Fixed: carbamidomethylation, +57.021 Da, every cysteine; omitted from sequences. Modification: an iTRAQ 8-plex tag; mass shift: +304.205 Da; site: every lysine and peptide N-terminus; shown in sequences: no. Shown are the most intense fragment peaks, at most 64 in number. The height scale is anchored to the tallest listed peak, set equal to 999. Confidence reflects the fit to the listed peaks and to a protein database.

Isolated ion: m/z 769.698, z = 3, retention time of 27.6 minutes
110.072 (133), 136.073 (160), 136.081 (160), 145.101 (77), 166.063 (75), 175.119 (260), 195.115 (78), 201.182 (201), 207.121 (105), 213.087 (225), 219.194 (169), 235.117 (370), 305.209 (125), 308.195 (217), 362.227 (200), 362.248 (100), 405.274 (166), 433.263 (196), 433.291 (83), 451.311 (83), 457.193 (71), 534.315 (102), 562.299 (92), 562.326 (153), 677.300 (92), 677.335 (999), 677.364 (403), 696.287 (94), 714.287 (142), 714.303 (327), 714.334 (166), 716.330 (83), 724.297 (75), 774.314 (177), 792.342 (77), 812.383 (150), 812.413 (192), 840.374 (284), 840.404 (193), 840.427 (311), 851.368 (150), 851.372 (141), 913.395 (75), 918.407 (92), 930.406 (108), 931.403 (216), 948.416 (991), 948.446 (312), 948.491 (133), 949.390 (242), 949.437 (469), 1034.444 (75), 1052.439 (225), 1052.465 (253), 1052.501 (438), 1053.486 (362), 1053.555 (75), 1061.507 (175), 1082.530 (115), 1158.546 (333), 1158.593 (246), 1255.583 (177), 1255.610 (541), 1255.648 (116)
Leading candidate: GAEDYPDPPIPHSYSSDR (prob. 99%)
PTMs: only the fixed ones
Molecular formula: C94[13C]7H147N26[15N]O35
Share of listed intensity explained: 48%
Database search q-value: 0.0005
Species: Felis catus
Neutral mass: 2306.072 Da
Order taken from the database: G1-D4, P6-D7, S13-D17
Marked peaks: 110.07 [imm. H], 136.07 [imm. Y], 175.12 [y1], 213.09 [internal PD], 235.12 [internal PH], 308.20 [internal PPI], 405.27 [a2], 534.32 [a3], 677.30 [y12-NH3 2+], 677.34 [b4], 696.29 [y6-H2O], 714.30 [y6], 812.41 [a5], 840.40 [b5], 851.37 [y7], 930.41 [y8-H2O], 931.40 [y8-NH3], 948.42 [y8], 1052.50 [b7], 1061.51 [y9], 1158.55 [y10], 1255.61 [y11]

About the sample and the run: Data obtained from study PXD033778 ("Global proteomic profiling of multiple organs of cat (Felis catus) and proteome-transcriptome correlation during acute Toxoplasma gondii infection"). Organism(s): Felis catus. Experimental condition: time: 7 days post-infection. Digestion: trypsin. Recorded on TripleTOF 5600.